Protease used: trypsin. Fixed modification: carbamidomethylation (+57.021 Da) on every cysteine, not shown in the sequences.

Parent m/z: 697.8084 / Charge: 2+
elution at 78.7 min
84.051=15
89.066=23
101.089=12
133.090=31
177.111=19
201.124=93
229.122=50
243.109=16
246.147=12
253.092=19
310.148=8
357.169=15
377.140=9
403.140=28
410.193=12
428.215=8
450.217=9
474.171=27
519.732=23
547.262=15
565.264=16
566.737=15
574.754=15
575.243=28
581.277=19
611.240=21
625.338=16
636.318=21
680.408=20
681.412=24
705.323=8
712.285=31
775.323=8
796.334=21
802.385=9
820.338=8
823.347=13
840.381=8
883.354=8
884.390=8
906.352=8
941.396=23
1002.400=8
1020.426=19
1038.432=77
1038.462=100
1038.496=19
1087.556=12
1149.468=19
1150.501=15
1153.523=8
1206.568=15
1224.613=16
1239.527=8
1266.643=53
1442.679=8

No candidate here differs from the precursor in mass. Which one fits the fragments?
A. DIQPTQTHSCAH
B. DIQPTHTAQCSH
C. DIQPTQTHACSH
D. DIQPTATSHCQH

Pick C, DIQPTQTHACSH. In terms of matched b and y ions, the counts are 8 for A, 7 for B, 10 for C and 5 for D.

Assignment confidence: 0.99
Fragment annotation: 201.124 (a2); 1038.432 (y9); 229.122 (b2); 712.285 (y6); 575.243 (y10-NH3++); 403.140 (y3); 474.171 (y4); 519.732 (y9++); 941.396 (y8); 611.240 (y5); 1020.426 (y9-H2O); 1149.468 (y10-NH3); 243.109 (y2); 574.754 (y10-H2O++); 428.215 (PTQT internal); 1239.527 (b11)